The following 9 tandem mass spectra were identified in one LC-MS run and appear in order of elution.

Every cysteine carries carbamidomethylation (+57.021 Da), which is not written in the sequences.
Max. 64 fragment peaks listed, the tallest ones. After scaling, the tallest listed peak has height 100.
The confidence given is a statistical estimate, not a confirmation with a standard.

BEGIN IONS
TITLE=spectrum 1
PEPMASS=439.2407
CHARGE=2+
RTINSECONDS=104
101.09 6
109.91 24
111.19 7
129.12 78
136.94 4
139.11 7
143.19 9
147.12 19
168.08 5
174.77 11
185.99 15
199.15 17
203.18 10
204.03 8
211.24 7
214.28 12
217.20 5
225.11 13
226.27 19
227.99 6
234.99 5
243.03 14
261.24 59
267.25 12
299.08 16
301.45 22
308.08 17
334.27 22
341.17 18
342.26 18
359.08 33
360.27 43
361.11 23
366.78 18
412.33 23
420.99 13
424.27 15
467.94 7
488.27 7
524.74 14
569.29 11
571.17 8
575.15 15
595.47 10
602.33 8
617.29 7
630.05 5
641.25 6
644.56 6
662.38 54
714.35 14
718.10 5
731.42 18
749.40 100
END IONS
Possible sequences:
- KSSGSAVGGK: 99%
Fragment assignments:
* 101.09 = a1
* 129.12 = y1-H2O
* 147.12 = y1
* 199.15 = b2-NH3
* 261.24 = y3
* 360.27 = y4 or b4
* 617.29 = b7
* 662.38 = y8
* 714.35 = b9-NH3
* 731.42 = b9
* 749.40 = y9

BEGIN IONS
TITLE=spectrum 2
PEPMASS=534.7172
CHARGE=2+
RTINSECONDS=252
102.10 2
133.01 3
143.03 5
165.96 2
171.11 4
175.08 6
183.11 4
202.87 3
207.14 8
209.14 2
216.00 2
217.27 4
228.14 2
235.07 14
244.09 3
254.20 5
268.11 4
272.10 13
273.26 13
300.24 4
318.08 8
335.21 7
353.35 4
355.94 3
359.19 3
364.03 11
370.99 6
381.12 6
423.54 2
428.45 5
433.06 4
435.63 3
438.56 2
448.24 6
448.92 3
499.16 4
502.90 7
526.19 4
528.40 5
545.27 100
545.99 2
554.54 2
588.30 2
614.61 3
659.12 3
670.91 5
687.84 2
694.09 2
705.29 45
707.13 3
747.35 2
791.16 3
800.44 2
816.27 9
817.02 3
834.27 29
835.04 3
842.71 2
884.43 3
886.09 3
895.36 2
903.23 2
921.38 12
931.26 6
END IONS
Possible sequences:
- M[Oxidation]SECPICR: 99%
Fragment assignments:
* 175.08 = y1
* 207.14 = a2
* 235.07 = b2
* 273.26 = y4²⁺
* 318.08 = y2-NH3
* 335.21 = y2
* 364.03 = b3
* 448.24 = y3
* 545.27 = y4
* 705.29 = y5
* 816.27 = y6-H2O
* 834.27 = y6
* 921.38 = y7

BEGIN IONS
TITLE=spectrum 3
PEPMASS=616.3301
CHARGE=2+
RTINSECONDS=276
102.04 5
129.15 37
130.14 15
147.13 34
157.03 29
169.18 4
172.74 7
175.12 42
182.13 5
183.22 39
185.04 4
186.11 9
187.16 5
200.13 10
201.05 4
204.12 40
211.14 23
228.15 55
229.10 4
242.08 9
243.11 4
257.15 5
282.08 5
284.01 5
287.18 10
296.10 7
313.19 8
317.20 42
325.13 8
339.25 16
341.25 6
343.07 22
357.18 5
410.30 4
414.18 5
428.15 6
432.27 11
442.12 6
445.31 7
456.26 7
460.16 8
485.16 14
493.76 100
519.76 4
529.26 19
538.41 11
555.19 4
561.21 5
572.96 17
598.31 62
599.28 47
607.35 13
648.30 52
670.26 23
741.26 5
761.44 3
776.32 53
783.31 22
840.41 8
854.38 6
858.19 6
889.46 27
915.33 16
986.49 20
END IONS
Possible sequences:
- SSAPLKSEDLGK: 99%
Fragment assignments:
* 129.15 = y1-H2O
* 147.13 = y1
* 157.03 = b2-H2O
* 175.12 = b2
* 186.11 = y2-H2O
* 204.12 = y2
* 228.15 = b3-H2O
* 317.20 = y3
* 325.13 = b4-H2O
* 343.07 = b4
* 414.18 = y4-H2O
* 428.15 = a5
* 432.27 = y4
* 445.31 = y8²⁺
* 456.26 = b5
* 493.76 = y9²⁺
* 529.26 = y10²⁺
* 561.21 = y5
* 572.96 = y11²⁺
* 607.35 = precursor-H2O²⁺
* 648.30 = y6
* 776.32 = y7
* 783.31 = b8-NH3
* 889.46 = y8
* 915.33 = b9
* 986.49 = y9

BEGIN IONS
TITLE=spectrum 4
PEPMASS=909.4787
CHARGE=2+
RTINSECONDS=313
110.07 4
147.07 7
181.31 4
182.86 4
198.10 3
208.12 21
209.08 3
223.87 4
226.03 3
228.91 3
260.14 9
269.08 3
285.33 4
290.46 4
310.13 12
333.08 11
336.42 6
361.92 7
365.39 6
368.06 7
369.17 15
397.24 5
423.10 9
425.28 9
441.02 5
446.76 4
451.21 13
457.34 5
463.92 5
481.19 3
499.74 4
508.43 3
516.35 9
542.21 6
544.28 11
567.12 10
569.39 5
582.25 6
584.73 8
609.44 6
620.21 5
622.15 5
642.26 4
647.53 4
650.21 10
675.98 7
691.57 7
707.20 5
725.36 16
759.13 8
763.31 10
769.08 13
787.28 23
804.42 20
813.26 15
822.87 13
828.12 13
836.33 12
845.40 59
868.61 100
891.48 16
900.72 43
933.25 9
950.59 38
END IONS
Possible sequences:
- QPCM[Oxidation]PTHPQRPLVLK: 99%
Fragment assignments:
* 110.07 = immonium H
* 147.07 = y1
* 198.10 = a2
* 208.12 = b2-H2O
* 226.03 = b2
* 260.14 = y2
* 368.06 = b3-H2O
* 369.17 = b3-NH3
* 544.28 = y9²⁺
* 569.39 = y5
* 725.36 = y6
* 845.40 = y14²⁺
* 868.61 = b7
* 900.72 = precursor-H2O²⁺
* 950.59 = y8

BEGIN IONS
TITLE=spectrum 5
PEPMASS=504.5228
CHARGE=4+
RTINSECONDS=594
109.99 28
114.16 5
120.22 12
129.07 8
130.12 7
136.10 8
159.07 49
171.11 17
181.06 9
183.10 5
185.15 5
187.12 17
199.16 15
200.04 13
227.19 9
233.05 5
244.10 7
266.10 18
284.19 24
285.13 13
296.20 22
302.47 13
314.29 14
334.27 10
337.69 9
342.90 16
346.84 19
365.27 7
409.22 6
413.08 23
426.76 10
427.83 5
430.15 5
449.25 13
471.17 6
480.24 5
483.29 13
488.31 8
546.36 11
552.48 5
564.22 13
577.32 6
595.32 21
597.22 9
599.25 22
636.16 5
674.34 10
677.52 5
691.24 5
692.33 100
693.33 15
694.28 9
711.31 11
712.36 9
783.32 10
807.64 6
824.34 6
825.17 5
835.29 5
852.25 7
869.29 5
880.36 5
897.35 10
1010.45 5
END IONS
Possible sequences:
- SVFHQLANLPTDPPTIHK: 99%
Fragment assignments:
* 109.99 = immonium H
* 129.07 = y1-H2O
* 159.07 = a2
* 187.12 = b2
* 199.16 = y3²⁺
* 266.10 = y2-H2O
* 284.19 = y2
* 334.27 = b3
* 346.84 = y6²⁺
* 449.25 = b8²⁺
* 471.17 = b4
* 480.24 = y4-H2O
* 577.32 = y5-H2O
* 595.32 = y5
* 599.25 = b5
* 674.34 = y6-H2O
* 692.33 = y6
* 693.33 = y6+i
* 711.31 = b13²⁺
* 783.32 = b7
* 880.36 = b8-NH3
* 897.35 = b8
* 1010.45 = b9

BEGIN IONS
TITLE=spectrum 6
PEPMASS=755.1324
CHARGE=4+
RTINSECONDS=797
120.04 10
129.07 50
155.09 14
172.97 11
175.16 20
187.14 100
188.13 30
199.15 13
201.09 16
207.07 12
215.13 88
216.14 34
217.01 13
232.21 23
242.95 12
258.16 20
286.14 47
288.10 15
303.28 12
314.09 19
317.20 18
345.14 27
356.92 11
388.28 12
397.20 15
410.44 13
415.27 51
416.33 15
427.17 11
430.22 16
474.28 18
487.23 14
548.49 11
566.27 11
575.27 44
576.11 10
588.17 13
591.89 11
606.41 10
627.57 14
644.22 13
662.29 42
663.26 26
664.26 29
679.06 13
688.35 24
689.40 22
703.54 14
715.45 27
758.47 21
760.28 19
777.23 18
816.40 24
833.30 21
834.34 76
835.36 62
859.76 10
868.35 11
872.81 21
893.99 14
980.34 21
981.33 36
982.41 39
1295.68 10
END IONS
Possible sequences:
- TSKLPDMLKDHYPCVSSLEQLTELGR: 90%
Fragment assignments:
* 175.16 = y1
* 232.21 = y2
* 288.10 = y5²⁺
* 317.20 = b3
* 345.14 = y3
* 430.22 = b4
* 474.28 = y4
* 575.27 = y5
* 576.11 = y5+i
* 688.35 = y6
* 715.45 = b12²⁺
* 816.40 = y7
* 980.34 = b17²⁺

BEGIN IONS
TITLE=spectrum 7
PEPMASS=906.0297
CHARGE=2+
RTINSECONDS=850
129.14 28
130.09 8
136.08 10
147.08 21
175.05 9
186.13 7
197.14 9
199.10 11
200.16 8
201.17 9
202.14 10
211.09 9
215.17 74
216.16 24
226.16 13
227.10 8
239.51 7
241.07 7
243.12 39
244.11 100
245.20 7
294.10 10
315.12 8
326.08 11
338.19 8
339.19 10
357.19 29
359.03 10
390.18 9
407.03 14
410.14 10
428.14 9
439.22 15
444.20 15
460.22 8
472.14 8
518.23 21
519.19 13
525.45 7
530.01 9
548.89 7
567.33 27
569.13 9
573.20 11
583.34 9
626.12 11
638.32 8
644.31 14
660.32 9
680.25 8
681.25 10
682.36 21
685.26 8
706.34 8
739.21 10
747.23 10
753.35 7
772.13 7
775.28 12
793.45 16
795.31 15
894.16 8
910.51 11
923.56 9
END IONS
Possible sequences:
- SSTSEGLLLKIDPLLPK: 99%
Fragment assignments:
* 129.14 = y1-H2O
* 147.08 = y1
* 175.05 = b2
* 226.16 = y2-H2O
* 244.11 = y2
* 339.19 = y3-H2O
* 357.19 = y3
* 567.33 = y5
* 644.31 = b7-H2O
* 682.36 = y6
* 775.28 = b8
* 795.31 = y7
* 923.56 = y8

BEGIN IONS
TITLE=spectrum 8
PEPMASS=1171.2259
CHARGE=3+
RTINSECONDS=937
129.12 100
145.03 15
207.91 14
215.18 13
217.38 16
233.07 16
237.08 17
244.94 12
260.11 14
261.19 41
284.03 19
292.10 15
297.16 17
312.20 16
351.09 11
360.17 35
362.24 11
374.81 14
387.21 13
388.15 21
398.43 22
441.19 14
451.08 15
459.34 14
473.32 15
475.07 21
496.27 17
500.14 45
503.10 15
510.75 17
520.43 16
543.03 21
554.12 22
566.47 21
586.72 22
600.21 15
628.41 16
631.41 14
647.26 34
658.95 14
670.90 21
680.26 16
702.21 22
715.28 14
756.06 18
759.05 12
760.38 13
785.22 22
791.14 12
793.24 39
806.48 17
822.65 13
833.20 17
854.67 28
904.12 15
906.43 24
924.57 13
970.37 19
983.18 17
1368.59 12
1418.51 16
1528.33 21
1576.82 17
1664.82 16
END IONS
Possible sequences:
- KMSSELFTLTYGALVTQLCKDYENDEDVNK: 90%
Fragment assignments:
* 129.12 = y1-H2O
* 260.11 = b2
* 261.19 = y2
* 360.17 = y3
* 475.07 = y4
* 702.21 = y6-NH3
* 715.28 = b13²⁺
* 833.20 = y7
* 906.43 = b8-H2O
* 970.37 = b25³⁺
* 1368.59 = y11
* 1418.51 = y24²⁺
* 1528.33 = y12
* 1576.82 = b27²⁺

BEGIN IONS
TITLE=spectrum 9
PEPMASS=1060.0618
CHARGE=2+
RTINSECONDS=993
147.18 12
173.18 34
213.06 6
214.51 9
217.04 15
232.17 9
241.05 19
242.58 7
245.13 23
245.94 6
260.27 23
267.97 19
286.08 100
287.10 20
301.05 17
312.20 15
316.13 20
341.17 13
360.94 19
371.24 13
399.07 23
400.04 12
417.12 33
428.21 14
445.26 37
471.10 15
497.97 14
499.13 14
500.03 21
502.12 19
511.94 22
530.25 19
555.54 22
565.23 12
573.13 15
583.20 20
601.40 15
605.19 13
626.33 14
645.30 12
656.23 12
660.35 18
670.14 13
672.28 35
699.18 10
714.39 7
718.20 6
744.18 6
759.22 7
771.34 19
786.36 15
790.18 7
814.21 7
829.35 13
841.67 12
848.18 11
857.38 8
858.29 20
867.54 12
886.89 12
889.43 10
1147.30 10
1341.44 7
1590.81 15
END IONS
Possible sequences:
- TALMLACEIGSSNVVEALIK: 99%
Fragment assignments:
* 147.18 = y1
* 173.18 = b2
* 260.27 = y2
* 267.97 = b3-H2O
* 286.08 = b3
* 399.07 = b4-H2O
* 417.12 = b4
* 502.12 = a5
* 530.25 = b5
* 573.13 = y5 or a6
* 583.20 = b6-H2O
* 601.40 = b6
* 672.28 = y6
* 744.18 = b7-NH3
* 771.34 = y7
* 867.54 = y8-H2O
* 1147.30 = b11
* 1341.44 = y13-NH3

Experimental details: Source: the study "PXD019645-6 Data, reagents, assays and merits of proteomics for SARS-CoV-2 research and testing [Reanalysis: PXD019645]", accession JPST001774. For digestion, trypsin was used. For these measurements the instrument was Orbitrap Fusion Lumos. Fragment tolerance: 0.5 m/z.